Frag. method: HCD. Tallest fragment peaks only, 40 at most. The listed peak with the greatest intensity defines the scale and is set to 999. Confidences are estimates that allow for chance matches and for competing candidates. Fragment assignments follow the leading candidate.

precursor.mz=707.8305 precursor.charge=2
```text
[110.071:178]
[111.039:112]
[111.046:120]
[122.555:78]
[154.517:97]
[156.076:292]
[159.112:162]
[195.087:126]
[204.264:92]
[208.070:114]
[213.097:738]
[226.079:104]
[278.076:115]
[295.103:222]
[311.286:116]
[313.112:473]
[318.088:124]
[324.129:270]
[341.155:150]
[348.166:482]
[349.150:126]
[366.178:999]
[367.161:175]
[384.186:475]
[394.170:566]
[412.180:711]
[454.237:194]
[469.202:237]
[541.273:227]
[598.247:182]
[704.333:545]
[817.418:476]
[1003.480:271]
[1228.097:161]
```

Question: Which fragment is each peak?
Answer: 156.076 = y1+, 213.097 = y2+, 341.155 = y3+, 454.237 = y4+, 541.273 = y5+, 704.333 = y6+, 817.418 = y7+, 1003.480 = y9+, 226.079 = b2+, 313.112 = b3+, 412.180 = b4+, 469.202 = b5+, 598.247 = b6+, 195.087 = y2-H2O+, 324.129 = y3-NH3+, 208.070 = b2-H2O+, 295.103 = b3-H2O+, 394.170 = b4-H2O+, 384.186 = a4+, 110.071 = imm. H

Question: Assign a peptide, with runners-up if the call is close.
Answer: [Gln->pyro-Glu]-QNSVGEIYSLQGH
Probability correct: 99%
Alternative assignments: -

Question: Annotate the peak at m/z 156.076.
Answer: The peak at m/z 156.076 is assigned to y1+, which represents the last residue (H), charge 1+.

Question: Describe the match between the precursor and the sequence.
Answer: Error in ppm: -4.2 (calculated m/z 707.8335).